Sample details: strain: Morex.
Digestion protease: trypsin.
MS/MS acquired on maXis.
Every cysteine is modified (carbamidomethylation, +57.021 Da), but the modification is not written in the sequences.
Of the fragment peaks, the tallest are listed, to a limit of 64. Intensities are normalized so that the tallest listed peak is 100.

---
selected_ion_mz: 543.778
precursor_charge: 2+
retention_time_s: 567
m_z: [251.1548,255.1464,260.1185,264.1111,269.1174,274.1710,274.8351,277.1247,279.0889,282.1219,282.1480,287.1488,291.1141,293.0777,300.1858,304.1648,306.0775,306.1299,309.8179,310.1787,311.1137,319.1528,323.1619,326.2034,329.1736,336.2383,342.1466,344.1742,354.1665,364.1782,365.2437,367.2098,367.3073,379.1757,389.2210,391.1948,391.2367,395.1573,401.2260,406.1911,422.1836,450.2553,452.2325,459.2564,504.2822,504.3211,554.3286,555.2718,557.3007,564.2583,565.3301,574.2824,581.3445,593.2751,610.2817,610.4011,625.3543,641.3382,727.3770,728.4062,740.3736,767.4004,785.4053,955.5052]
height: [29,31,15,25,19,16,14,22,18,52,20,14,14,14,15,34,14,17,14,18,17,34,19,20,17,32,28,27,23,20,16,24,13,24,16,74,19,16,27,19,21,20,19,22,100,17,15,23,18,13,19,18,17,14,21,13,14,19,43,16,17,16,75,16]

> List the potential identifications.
{"MGIGSHISER": "99%"}

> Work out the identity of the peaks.
y4 = 504.2822, y7 = 785.4053, y3 = 391.1948, internal-GSH = 282.1219, y2 = 304.1648, internal-GSH-H2O = 264.1111, y5 = 641.3382, y7-H2O = 767.4004, y9 = 955.5052

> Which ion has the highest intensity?
m/z 504.2822, ion y4, the last 4 residues (ISER), charge 1+.

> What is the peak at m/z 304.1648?
It is y2 at m/z 304.1648: the last 2 residues (ER), charge 1+.

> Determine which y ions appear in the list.
y2, y3, y4, y5, y7 and y9.